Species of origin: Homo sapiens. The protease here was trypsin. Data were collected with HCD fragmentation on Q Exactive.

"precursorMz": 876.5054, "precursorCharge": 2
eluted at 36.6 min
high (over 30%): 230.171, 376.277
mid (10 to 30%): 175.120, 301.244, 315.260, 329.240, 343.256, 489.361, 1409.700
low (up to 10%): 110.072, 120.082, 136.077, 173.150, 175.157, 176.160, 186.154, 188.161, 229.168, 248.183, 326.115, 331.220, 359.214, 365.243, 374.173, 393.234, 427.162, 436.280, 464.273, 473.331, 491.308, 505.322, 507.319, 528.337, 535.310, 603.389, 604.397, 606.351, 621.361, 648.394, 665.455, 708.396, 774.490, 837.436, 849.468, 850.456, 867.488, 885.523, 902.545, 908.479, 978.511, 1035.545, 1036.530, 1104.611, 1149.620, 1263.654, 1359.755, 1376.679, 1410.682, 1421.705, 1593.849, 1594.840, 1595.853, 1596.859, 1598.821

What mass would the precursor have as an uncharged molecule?
A neutral mass of 1750.996 Da follows from (m/z − 1.00728) × 2.

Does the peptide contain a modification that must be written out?
Yes, it has a TMT 6/10/11-plex tag on the N-terminus and a TMT 6/10/11-plex tag on K12.

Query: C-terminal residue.
K = lysine.

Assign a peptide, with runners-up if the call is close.
(tmt)-YAALSDQGLDIK(tmt)
Est. probability: 99%

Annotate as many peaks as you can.
376.277: y1, 489.361: y2, 604.397: y3, 774.490: y5, 902.545: y6, 1104.611: y8, 1359.755: y11, 393.234: b1, 464.273: b2, 535.310: b3, 648.394: b4, 850.456: b6, 978.511: b7, 1035.545: b8, 1263.654: b10, 885.523: y6-NH3, 365.243: a1, 436.280: a2, 507.319: a3, 867.488: parent-H2O^2, 136.077: Imm-Y, 230.171: cleaved tag

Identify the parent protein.
Palladin (PALLD, Q8WX93), residues 1348 to 1359.

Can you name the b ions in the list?
b1, b2, b3, b4, b6, b7, b8 and b10.

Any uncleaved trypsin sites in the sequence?
No missed sites.

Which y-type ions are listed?
y1, y2, y3, y5, y6, y8 and y11.